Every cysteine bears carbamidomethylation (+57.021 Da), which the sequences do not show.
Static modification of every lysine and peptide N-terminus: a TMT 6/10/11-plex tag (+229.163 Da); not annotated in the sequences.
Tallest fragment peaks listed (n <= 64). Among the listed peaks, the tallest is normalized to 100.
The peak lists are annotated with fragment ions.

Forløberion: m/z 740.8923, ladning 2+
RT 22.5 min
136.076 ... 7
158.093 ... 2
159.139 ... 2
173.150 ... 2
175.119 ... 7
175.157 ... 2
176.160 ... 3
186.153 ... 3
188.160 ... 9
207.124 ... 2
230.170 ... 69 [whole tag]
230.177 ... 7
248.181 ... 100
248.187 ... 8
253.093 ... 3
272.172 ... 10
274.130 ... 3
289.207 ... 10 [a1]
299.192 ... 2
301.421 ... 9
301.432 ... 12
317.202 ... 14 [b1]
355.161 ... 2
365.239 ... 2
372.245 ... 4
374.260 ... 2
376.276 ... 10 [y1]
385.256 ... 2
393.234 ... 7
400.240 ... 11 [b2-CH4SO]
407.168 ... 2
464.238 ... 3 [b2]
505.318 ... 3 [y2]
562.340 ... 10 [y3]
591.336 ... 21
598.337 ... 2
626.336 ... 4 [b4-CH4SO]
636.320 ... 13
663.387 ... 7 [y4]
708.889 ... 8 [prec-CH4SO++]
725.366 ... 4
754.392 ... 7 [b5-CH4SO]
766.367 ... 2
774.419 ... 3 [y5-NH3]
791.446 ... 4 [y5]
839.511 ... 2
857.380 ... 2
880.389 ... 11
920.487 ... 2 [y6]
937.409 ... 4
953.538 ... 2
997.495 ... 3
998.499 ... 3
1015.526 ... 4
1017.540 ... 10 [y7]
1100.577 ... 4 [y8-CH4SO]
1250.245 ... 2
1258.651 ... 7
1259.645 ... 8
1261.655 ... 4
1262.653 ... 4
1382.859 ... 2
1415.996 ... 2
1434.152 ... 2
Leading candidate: SM(+15.99)PEQTGEK (prob. 99%)
Modifications: oxidation on M2 | Formula: C56[13C]8H107N13[15N]2O22S | Monoisotopic mass: 1479.7645 Da | Error: +3.8 ppm | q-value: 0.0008 | Measured neutral mass: 1479.770 Da

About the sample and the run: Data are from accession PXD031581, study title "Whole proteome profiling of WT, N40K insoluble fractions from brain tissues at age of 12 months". The sample derives from Mus musculus. Peptides were produced with trypsin as the protease. Measured on Q Exactive HF (HCD).